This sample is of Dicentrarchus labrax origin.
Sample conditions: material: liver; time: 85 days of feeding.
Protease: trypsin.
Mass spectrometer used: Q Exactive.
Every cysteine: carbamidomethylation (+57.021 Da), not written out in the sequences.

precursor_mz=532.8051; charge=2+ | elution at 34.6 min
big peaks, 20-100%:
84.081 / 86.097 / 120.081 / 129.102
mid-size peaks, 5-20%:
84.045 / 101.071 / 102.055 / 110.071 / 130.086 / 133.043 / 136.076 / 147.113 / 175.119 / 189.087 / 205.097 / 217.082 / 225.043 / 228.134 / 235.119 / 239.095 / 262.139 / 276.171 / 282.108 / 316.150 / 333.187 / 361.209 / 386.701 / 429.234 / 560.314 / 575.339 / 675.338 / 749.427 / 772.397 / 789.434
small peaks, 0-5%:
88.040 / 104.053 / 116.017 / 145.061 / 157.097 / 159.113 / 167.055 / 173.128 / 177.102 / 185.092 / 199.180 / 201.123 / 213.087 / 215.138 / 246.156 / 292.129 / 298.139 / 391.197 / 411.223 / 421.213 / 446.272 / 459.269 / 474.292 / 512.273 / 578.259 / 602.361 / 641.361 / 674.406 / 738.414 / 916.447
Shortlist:
1) FKDVTLVDK | 0.99
Modifications: none
Formula: C49H81N11O15
Calculated mass: 1063.5914 Da
Error: +4.0 ppm
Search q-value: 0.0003
Species: Dicentrarchus labrax
Order not fixed by the main ion series: none
Peak annotations:
ion	m/z
Imm-K-NH3	84.081
Imm-L/I	86.097
Imm-D	88.040
Imm-F	120.081
y1-H2O	129.102
y1-NH3	130.086
y1	147.113
y2	262.139
b2	276.171
DVT-H2O internal	298.139
DVT internal	316.150
y3	361.209
b3	391.197
DVTL internal	429.234
y8++	459.269
y4	474.292
y5	575.339
y6	674.406
y7	789.434